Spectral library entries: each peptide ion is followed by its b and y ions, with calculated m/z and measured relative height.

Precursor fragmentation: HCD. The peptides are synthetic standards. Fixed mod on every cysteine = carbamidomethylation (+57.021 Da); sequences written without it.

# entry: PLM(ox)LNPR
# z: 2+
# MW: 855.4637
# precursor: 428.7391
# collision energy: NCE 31
m/z | I(rel) | label
----- | ----- | -----
175.1190 | 0.29 | y1
211.1441 | 0.64 | b2
272.1717 | 0.25 | y2
323.6707 | 0.05 | y5++
358.1795 | 0.28 | b3
380.2127 | 0.21 | y6++
386.2146 | 0.26 | y3
471.2636 | 0.03 | b4
499.2987 | 0.68 | y4
585.3065 | 0.04 | b5
646.3341 | 1.00 | y5
759.4182 | 0.60 | y6

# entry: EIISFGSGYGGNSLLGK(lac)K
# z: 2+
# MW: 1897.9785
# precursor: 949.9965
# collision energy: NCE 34
m/z | I(rel) | label
----- | ----- | -----
147.1128 | 0.19 | y1
243.1339 | 0.89 | b2
347.2289 | 0.19 | y2
356.2180 | 0.15 | b3
404.2504 | 0.65 | y3
443.2500 | 0.07 | b4
517.3344 | 0.46 | y4
630.4185 | 0.18 | y5
717.4505 | 0.21 | y6
831.4935 | 0.08 | y7
888.5149 | 0.23 | y8
945.5364 | 0.89 | y9
1108.5997 | 0.30 | y10
1165.6212 | 0.52 | y11
1252.6532 | 0.37 | y12
1309.6747 | 1.00 | y13
1456.7430 | 0.35 | y14
1543.7751 | 0.40 | y15
1656.8591 | 0.07 | y16

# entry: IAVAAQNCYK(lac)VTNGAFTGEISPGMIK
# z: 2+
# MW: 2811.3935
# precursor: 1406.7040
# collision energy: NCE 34
m/z | I(rel) | label
----- | ----- | -----
147.1128 | 0.07 | y1
185.1284 | 0.23 | b2
260.1969 | 0.08 | y2
284.1969 | 0.14 | b3
355.2340 | 0.06 | b4
391.2374 | 0.08 | y3
426.2711 | 0.07 | b5
448.2588 | 0.09 | y4
545.3116 | 1.00 | y5
554.3297 | 0.06 | b6
632.3436 | 0.46 | y6
745.4277 | 0.16 | y7
931.4918 | 0.22 | y9
1032.5394 | 0.13 | y10
1179.6078 | 0.15 | y11
1250.6449 | 0.05 | y12
1307.6664 | 0.14 | y13
1421.7094 | 0.10 | y14
1522.7570 | 0.17 | y15
1621.8254 | 0.09 | y16

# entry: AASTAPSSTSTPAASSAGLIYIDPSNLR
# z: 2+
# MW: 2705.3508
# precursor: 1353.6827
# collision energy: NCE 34
m/z | I(rel) | label
----- | ----- | -----
143.0815 | 0.02 | b2
175.1190 | 0.04 | y1
331.1612 | 0.03 | b4
402.1983 | 0.02 | b5
402.2459 | 0.02 | y3
586.3307 | 1.00 | y5
701.3577 | 0.07 | y6
814.4418 | 0.03 | y7
977.5051 | 0.14 | y8
1090.5891 | 0.06 | y9
1260.6947 | 0.06 | y11
1331.7318 | 0.04 | y12
1418.7638 | 0.05 | y13
1505.7958 | 0.06 | y14
1576.8330 | 0.05 | y15
1647.8701 | 0.02 | y16
1744.9229 | 0.18 | y17
1845.9705 | 0.02 | y18
1933.0026 | 0.03 | y19

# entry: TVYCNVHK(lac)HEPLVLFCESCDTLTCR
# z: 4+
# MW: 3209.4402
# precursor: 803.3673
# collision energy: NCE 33
m/z | I(rel) | label
----- | ----- | -----
175.1190 | 1.00 | y1
201.1234 | 0.85 | b2
364.1867 | 0.10 | b3
724.7838 | 0.06 | y11++
825.3802 | 0.08 | y19+++
1437.6580 | 0.14 | b11

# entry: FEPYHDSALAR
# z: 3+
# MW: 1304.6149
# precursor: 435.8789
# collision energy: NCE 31
m/z | I(rel) | label
----- | ----- | -----
175.1190 | 0.68 | y1
180.1237 | 0.01 | y3++
215.6423 | 0.01 | y4++
246.1561 | 0.06 | y2
277.1183 | 0.22 | b2
359.2401 | 0.07 | y3
385.2012 | 1.00 | y7++
430.2773 | 0.08 | y4
466.7329 | 0.21 | y8++
515.2593 | 0.78 | y9++
517.3093 | 0.28 | y5
579.7805 | 0.01 | y10++
632.3362 | 0.43 | y6
769.3951 | 0.35 | y7
932.4584 | 0.09 | y8

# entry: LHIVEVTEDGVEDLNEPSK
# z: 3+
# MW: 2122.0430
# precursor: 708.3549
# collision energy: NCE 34
m/z | I(rel) | label
----- | ----- | -----
147.1128 | 0.28 | y1
234.1448 | 0.15 | y2
251.1503 | 0.53 | b2
331.1976 | 0.91 | y3
364.2343 | 0.47 | b3
460.2402 | 0.13 | y4
461.2556 | 0.05 | b8++
463.3027 | 0.21 | b4
574.2831 | 0.28 | y5
592.3453 | 0.41 | b5
687.3672 | 0.26 | y6
691.4138 | 0.51 | b6
792.4614 | 0.15 | b7
802.3941 | 0.47 | y7
921.5040 | 0.07 | b8
931.4367 | 1.00 | y8
1087.5266 | 0.15 | y10
1093.5524 | 0.47 | b10
1202.5536 | 0.18 | y11
1331.5962 | 0.06 | y12

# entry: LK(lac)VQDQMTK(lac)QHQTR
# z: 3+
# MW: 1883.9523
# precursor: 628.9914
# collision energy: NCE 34
m/z | I(rel) | label
----- | ----- | -----
175.1190 | 0.47 | y1
271.1457 | 0.05 | y4++
276.1666 | 0.24 | y2
314.2074 | 1.00 | b2
328.6843 | 0.01 | b5++
404.2252 | 0.37 | y3
413.2758 | 0.19 | b3
435.2330 | 0.06 | y6++
485.7569 | 0.11 | y7++
541.2841 | 0.70 | y4
541.3344 | 0.09 | b4
615.3064 | 0.15 | y9++
656.3614 | 0.02 | b5
669.3427 | 0.54 | y5
672.8199 | 0.38 | y10++
736.8492 | 0.29 | y11++
784.4199 | 0.03 | b6
786.3834 | 0.70 | y12++
869.4588 | 0.46 | y6
886.4414 | 0.17 | y13++
915.4604 | 0.61 | b7
970.5065 | 0.77 | y7
1101.5470 | 0.48 | y8
1229.6056 | 0.21 | y9
1344.6324 | 0.48 | y10
1472.6910 | 0.08 | y11

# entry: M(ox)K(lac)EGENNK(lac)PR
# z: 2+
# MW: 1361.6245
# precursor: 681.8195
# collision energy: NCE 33
m/z | I(rel) | label
----- | ----- | -----
175.1190 | 0.17 | y1
272.1717 | 0.41 | y2
348.1588 | 0.41 | b2
472.2878 | 0.12 | y3
477.2014 | 0.17 | b3
586.3307 | 0.09 | y4
663.2654 | 0.03 | b5
700.3737 | 0.22 | y5
829.4163 | 0.11 | y6
886.4377 | 0.98 | y7
1015.4803 | 1.00 | y8
1091.4674 | 0.04 | b8
1215.5964 | 0.11 | y9

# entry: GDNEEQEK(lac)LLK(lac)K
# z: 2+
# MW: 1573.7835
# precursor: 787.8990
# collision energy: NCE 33
m/z | I(rel) | label
----- | ----- | -----
147.1128 | 0.42 | y1
173.0557 | 0.12 | b2
287.0986 | 0.15 | b3
347.2289 | 1.00 | y2
416.1412 | 0.14 | b4
460.3130 | 0.63 | y3
545.1838 | 0.06 | b5
573.3970 | 0.46 | y4
673.2424 | 0.06 | b6
773.5131 | 0.41 | y5
802.2850 | 0.04 | b7
902.5557 | 0.40 | y6
1002.4011 | 0.05 | b8
1030.6143 | 0.46 | y7
1159.6569 | 0.47 | y8
1288.6995 | 0.15 | y9

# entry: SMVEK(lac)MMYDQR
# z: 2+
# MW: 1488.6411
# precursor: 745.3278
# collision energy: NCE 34
m/z | I(rel) | label
----- | ----- | -----
175.1190 | 0.31 | y1
219.0798 | 0.68 | b2
303.1775 | 1.00 | y2
318.1482 | 0.16 | b3
418.2045 | 0.14 | y3
447.1908 | 0.05 | b4
522.2361 | 0.03 | y7++
581.2678 | 0.26 | y4
647.3069 | 0.04 | b5
712.3083 | 0.49 | y5
778.3474 | 0.01 | b6
843.3488 | 0.77 | y6
1043.4648 | 0.58 | y7
1172.5074 | 0.65 | y8
1271.5759 | 0.31 | y9

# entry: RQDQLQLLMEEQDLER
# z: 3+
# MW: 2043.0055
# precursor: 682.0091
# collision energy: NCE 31
m/z | I(rel) | label
----- | ----- | -----
175.1190 | 0.79 | y1
304.1616 | 0.26 | y2
395.1905 | 0.08 | y6++
417.2456 | 0.20 | y3
441.7432 | 0.34 | b7++
525.2321 | 0.07 | y8++
528.2525 | 0.56 | b4
532.2725 | 0.26 | y4
581.7740 | 0.03 | y9++
638.3161 | 0.04 | y10++
641.3365 | 0.28 | b5
660.3311 | 0.26 | y5
702.3454 | 0.02 | y11++
769.3951 | 1.00 | b6
789.3737 | 0.30 | y6
814.3909 | 0.03 | b13++
882.4792 | 0.47 | b7
918.4163 | 0.29 | y7
995.5632 | 0.08 | b8
1049.4568 | 0.08 | y8

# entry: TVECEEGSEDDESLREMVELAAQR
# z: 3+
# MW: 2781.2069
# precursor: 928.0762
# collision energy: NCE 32
m/z | I(rel) | label
----- | ----- | -----
175.1190 | 0.24 | y1
201.1234 | 0.87 | b2
303.1775 | 0.02 | y2
330.1660 | 0.27 | b3
374.2146 | 0.05 | y3
445.2518 | 0.11 | y4
490.1966 | 0.08 | b4
558.3358 | 0.12 | y5
601.8192 | 0.03 | y10++
619.2392 | 0.06 | b5
687.3784 | 0.09 | y6
701.8772 | 0.14 | y12++
748.2818 | 0.04 | b6
766.3985 | 0.34 | y13++
786.4468 | 0.11 | y7
805.3033 | 0.01 | b7
823.9120 | 0.24 | y14++
881.4254 | 0.29 | y15++
917.4873 | 0.05 | y8
945.9467 | 0.28 | y16++
989.4628 | 0.28 | y17++
1017.9734 | 1.00 | y18++
1046.5299 | 0.04 | y9
1082.4948 | 0.77 | y19++
1147.0161 | 0.61 | y20++
1227.0314 | 0.54 | y21++
1291.5527 | 0.71 | y22++
1402.7471 | 0.01 | y12
1531.7897 | 0.01 | y13
1736.6915 | 0.01 | b15